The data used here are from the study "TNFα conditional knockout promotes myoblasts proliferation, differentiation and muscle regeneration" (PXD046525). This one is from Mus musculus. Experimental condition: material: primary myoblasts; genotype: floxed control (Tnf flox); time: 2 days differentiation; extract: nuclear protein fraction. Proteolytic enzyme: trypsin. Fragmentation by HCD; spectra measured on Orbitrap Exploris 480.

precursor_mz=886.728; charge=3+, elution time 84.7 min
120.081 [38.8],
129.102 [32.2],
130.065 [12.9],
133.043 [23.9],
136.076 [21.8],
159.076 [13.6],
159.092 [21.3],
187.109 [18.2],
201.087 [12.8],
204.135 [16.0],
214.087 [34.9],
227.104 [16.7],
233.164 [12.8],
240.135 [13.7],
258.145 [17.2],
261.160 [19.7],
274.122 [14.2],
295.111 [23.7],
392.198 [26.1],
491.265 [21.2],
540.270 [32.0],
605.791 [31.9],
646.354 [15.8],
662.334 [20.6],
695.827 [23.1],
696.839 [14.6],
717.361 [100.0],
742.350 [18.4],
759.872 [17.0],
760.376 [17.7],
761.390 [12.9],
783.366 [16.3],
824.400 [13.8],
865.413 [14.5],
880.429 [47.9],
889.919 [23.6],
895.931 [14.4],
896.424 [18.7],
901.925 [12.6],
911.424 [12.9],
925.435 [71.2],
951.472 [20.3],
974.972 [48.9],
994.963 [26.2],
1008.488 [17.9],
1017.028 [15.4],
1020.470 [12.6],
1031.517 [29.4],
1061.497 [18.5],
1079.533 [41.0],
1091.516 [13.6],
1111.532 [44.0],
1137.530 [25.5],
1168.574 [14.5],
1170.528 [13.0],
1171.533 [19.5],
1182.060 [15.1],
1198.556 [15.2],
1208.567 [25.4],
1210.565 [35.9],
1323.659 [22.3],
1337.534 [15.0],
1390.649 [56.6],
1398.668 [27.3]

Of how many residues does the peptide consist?
Residues: 23.

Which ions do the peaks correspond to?
y2 204.14 | y4 392.20 | y5 491.27 | y7 717.36 | y8 880.43 | y9 1008.49 | y10 1137.53 | y11 1208.57 | y16(2+) 895.93 | b2 159.08 | b11 1337.53 | y1-H2O 129.10 | y2-NH3 187.11 | immonium F 120.08 | immonium C(cam) 133.04 | immonium Y 136.08 | immonium W 159.09

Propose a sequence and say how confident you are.
1) SAESFC[+57.0215]WPEWGLAEQYPEVGMGK: 99%

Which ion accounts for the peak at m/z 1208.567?
The m/z 1208.567 peak is y11, meaning the last 11 residues (AEQYPEVGMGK), charge 1+.

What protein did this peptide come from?
Multifunctional procollagen lysine hydroxylase and glycosyltransferase LH3 (Plod3, Q9R0E1), residues 142 to 164.

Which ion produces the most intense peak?
What appears at m/z 717.361 is y7, namely the last 7 residues (PEVGMGK), charge 1+.

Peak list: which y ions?
y2, y4, y5, y7, y8, y9, y10, y11 and y16.